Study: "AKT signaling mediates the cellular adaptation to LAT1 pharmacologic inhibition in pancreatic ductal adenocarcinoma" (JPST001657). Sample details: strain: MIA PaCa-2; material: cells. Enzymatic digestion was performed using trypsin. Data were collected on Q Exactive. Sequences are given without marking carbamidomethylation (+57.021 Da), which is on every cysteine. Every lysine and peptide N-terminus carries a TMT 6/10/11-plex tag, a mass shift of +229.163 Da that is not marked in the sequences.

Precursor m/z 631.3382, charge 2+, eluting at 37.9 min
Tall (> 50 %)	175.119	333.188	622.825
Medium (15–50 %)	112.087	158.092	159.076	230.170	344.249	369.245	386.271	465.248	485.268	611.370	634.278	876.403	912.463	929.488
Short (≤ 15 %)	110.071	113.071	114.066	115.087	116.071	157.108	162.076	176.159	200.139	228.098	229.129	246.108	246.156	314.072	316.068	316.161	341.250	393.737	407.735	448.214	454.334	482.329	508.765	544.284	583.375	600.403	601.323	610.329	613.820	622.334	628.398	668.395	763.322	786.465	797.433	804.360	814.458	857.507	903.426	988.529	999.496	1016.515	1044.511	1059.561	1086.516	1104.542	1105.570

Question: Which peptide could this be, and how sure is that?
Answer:
1. RLEGEDSAR 99%

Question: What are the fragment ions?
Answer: [(175.119, "y1"), (246.156, "y2"), (333.188, "y3"), (448.214, "y4"), (634.278, "y6"), (763.322, "y7"), (876.403, "y8"), (386.271, "b1"), (628.398, "b3"), (814.458, "b5"), (407.735, "b5++"), (929.488, "b6"), (465.248, "b6++"), (1016.515, "b7"), (508.765, "b7++"), (544.284, "b8++"), (157.108, "y1-H2O"), (158.092, "y1-NH3"), (229.129, "y2-NH3"), (316.161, "y3-NH3"), (482.329, "b2-NH3"), (611.370, "b3-NH3"), (668.395, "b4-NH3"), (797.433, "b5-NH3"), (912.463, "b6-NH3"), (999.496, "b7-NH3"), (600.403, "a3"), (786.465, "a5"), (988.529, "a7"), (622.334, "prec-H2O++"), (622.825, "prec-NH3++"), (159.076, "internal SA"), (112.087, "imm. R-NH3"), (230.170, "cleaved tag")]

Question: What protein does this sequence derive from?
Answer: Phosphoenolpyruvate carboxykinase [GTP], mitochondrial (PCK2, Q16822), residues 561 to 569.

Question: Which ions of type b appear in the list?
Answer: b1, b3, b5, b6, b7 and b8.

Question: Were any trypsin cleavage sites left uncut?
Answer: Missed cleavages: 1; C-terminal to R1.

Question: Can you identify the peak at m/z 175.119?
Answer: The signal at m/z 175.119 is annotated y1: the last residue (R), charge 1+.